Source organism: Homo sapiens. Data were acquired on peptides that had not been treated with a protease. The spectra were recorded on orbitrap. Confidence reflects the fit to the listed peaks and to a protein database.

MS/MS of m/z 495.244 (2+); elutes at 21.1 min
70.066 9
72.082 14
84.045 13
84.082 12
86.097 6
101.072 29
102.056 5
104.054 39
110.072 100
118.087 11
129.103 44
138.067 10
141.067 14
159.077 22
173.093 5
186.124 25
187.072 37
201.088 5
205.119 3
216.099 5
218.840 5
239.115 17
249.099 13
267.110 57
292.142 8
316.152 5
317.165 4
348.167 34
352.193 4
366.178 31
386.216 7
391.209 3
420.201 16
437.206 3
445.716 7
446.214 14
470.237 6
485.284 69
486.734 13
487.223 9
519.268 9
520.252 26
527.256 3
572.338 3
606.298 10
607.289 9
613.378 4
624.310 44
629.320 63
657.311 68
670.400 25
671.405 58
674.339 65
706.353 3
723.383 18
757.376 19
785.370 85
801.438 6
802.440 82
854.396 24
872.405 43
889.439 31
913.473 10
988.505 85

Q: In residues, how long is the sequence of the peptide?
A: It has 9 residues.

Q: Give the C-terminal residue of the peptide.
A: V = valine.

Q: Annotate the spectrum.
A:
118.087: y1 +V
205.119: y2 +S
470.237: y4 +HQ
527.256: y5 +G
624.310: y6 +P
723.383: y7 +V
267.110: b2 +HE
366.178: b3 +V
520.252: b5 +PG
657.311: b6 +H
785.370: b7 +Q
872.405: b8 +S
316.152: y3-NH3
606.298: y6-H2O
607.289: y6-NH3
706.353: y7-NH3
249.099: b2-H2O
348.167: b3-H2O
854.396: b8-H2O
239.115: a2
629.320: a6
757.376: a7
486.734: parent-NH3^2+
216.099: internal QS
292.142: internal PGH
391.209: internal VPGH
420.201: internal PGHQ
70.066: imm P
72.082: imm V
84.045: imm E-H2O
101.072: imm Q
102.056: imm E
110.072: imm H

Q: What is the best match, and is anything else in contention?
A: {"HEVPGHQSV": 0.99}

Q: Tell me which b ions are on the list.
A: b2, b3, b5, b6, b7 and b8.

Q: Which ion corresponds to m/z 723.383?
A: The ion y7 gives the peak at m/z 723.383; it corresponds to the last 7 residues (VPGHQSV), charge 1+.

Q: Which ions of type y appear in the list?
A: y1, y2, y4, y5, y6 and y7.

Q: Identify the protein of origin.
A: Cleavage and polyadenylation specificity factor subunit 2 (CPSF2, Q9P2I0), residues 706 to 714.